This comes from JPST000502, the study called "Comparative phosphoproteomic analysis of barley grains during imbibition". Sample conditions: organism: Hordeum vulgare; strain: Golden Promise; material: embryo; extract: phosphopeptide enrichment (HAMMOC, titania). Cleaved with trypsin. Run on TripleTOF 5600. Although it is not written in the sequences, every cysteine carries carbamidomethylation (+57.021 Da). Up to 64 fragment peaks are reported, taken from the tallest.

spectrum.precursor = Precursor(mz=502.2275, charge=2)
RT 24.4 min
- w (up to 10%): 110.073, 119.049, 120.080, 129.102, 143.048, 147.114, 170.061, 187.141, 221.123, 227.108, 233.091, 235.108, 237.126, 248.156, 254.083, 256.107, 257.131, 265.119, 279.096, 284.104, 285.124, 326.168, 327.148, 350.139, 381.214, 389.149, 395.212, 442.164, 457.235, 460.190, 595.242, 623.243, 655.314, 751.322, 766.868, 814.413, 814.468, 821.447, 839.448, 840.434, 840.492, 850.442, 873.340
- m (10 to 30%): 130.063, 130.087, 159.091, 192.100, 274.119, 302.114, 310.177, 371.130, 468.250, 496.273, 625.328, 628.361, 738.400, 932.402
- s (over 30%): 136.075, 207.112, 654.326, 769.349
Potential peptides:
1. AYDWSAYK (secure, 99%)
Modifications: none
Elemental formula: C48H62N10O14
Calculated mass: 1002.4447 Da
Bond coverage: 7 of 7
Observed mass: 1002.440 Da
Residues the ladder does not order: none
Ions assigned: [(136.075, "imm(Y)"), (769.349, "y6"), (207.112, "a2"), (654.326, "y5"), (274.119, "int(WS)"), (310.177, "y2"), (932.402, "y7"), (468.250, "y4"), (302.114, "int(DW)"), (159.091, "imm(W)"), (130.087, "y1-NH3"), (381.214, "y3"), (129.102, "y1-H2O"), (235.108, "b2"), (389.149, "int(DWS)"), (147.114, "y1"), (279.096, "int(YD)"), (623.243, "b5"), (350.139, "b3"), (256.107, "int(WS-H2O)")]